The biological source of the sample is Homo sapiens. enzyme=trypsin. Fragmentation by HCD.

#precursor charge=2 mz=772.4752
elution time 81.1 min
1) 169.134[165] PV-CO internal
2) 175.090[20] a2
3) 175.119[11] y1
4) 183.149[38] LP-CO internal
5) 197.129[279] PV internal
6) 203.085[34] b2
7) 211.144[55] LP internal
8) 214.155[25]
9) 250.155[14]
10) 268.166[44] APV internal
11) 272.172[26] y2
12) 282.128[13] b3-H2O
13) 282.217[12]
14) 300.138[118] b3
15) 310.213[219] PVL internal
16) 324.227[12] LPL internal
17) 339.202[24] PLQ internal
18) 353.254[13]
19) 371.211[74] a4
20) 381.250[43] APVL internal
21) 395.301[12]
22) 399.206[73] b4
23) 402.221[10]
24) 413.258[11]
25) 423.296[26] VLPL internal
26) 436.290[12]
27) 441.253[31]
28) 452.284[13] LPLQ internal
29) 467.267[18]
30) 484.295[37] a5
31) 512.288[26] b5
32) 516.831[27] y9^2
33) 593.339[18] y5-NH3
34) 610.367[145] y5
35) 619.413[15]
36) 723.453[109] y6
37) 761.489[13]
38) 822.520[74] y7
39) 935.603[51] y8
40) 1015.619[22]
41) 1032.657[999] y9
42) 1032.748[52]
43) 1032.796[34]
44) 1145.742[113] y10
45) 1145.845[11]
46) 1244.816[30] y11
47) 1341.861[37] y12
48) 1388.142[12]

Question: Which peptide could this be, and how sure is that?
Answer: MAPVLPLVLPLQPR
Posterior probability: 0.99

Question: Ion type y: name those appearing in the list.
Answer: y1, y2, y5, y6, y7, y8, y9, y10, y11 and y12.

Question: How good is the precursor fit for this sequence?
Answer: The calculated value is m/z 772.4733, and the resulting error is +2.5 ppm.

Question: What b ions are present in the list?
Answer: b2, b3, b4 and b5.